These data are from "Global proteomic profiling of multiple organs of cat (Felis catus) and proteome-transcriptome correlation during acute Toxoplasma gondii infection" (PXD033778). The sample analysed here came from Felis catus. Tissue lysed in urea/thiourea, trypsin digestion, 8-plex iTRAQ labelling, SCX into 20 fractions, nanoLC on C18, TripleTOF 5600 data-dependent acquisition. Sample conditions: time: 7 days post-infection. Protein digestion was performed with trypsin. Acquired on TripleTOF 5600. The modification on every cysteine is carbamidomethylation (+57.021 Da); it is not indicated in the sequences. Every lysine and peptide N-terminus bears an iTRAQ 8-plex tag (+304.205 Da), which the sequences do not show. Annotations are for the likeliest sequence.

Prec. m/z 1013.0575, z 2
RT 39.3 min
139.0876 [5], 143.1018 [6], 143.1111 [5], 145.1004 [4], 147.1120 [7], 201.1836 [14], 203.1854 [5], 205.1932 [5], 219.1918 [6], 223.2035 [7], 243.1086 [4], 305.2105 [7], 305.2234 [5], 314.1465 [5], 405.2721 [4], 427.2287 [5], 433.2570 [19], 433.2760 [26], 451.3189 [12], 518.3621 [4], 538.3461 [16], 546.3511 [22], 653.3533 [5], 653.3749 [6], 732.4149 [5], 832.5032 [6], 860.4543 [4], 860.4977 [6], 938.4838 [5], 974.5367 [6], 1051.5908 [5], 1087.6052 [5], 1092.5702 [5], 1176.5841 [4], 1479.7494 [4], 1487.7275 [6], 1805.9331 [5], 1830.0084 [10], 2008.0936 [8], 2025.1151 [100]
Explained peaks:
- 451.3189: y1
- 538.3461: y2
- 653.3749: y3
- 1051.5908: y7
- 1479.7494: y10
- 433.2760: b1
- 546.3511: b2
- 860.4977: b4
- 974.5367: b5
- 1087.6052: b6
- 405.2721: a1
- 518.3621: a2
- 2025.1151: parent
- 305.2105: tag ion
Rank 1: QIWQNLGLDDSK
ID confidence: 99%
Error: -7.3 ppm | Backbone bonds with an ion: 8 of 11 | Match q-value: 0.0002 | Organism: Felis catus | Residues the ladder does not order: W3-Q4, G7-D9